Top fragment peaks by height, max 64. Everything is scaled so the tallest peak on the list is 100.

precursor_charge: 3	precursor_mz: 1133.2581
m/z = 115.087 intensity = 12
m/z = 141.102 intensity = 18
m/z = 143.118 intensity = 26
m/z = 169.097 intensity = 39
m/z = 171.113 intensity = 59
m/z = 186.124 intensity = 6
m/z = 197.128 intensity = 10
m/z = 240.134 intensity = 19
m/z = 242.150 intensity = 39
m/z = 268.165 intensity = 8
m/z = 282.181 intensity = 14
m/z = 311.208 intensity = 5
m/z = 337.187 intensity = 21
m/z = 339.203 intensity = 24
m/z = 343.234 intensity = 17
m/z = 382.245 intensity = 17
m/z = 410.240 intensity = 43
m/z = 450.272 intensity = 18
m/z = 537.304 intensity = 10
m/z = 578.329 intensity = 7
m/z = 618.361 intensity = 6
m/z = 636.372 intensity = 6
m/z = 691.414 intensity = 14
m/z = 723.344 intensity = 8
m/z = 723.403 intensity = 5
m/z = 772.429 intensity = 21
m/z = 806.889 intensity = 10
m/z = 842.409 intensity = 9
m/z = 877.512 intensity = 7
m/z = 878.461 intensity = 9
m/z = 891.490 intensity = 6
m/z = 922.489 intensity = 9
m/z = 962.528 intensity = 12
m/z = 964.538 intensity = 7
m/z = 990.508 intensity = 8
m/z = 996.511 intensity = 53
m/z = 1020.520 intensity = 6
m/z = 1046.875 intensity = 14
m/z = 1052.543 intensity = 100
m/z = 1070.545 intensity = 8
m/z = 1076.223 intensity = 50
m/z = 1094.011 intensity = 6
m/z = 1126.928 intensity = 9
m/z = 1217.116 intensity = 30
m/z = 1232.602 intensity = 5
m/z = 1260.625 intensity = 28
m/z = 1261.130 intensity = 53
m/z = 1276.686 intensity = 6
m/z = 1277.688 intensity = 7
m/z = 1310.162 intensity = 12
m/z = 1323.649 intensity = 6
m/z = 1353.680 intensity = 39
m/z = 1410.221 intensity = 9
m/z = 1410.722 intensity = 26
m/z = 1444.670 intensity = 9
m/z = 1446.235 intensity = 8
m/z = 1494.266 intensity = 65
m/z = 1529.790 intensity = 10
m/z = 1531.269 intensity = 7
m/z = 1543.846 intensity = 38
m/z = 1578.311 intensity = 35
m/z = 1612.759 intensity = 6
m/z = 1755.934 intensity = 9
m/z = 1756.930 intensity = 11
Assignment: GIAPAPALSVSPQNNHSPDPGLSNLAASYLNPVK via the M+1 peak - high
Modifications: none
Chemical formula: C150H238N42O48
Share of listed intensity explained: 84%
Protein: Kinesin-like protein KIF13B (KIF13B, Q9NQT8)
Protein positions: 1422-1455
Ion assignments:
- internal AP-28, 141.102
- a(2), 143.118
- internal AP, 169.097
- b(2), 171.113
- internal PV, 197.128
- internal APA, 240.134
- b(3), 242.150
- internal PGL, 268.165
- internal IAP, 282.181
- a(4), 311.208
- internal APAP, 337.187
- b(4), 339.203
- y(3), 343.234
- a(5), 382.245
- b(5), 410.240
- internal PAPAL, 450.272
- internal PAPALS, 537.304
- b(7), 578.329
- b(8), 691.414
- y(15)^2+, 772.429
- b(10), 877.512
- y(17)^2+, 878.461
- y(8), 891.490
- y(9), 962.528
- b(11), 964.538
- y(19)^2+, 990.508
- y(31)^3+, 1052.543
- y(32)^3+, 1076.223
- p-18^3+, 1126.928
- y(23)^2+, 1217.116
- y(24)^2+, 1260.625
- y(24)^2+ isotope, 1261.130
- y(12), 1276.686
- y(12) isotope, 1277.688
- y(25)^2+, 1310.162
- y(26)^2+, 1353.680
- y(27)^2+, 1410.221
- y(27)^2+ isotope, 1410.722
- y(29)^2+, 1494.266
- y(30)^2+, 1529.790
- y(15), 1543.846
- y(31)^2+, 1578.311
- y(17), 1755.934
- y(17) isotope, 1756.930

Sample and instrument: Material from Homo sapiens was analysed. Conditions of this sample: material: cells; strain: 143B.TK- and its rho0 derivative (mixed); method: SILAC labelling, Q Exactive; silac mix: rho0 cells versus parental 143B.TK- cells. Peptides were produced with trypsin as the protease. The technique used to fragment the peptides was HCD.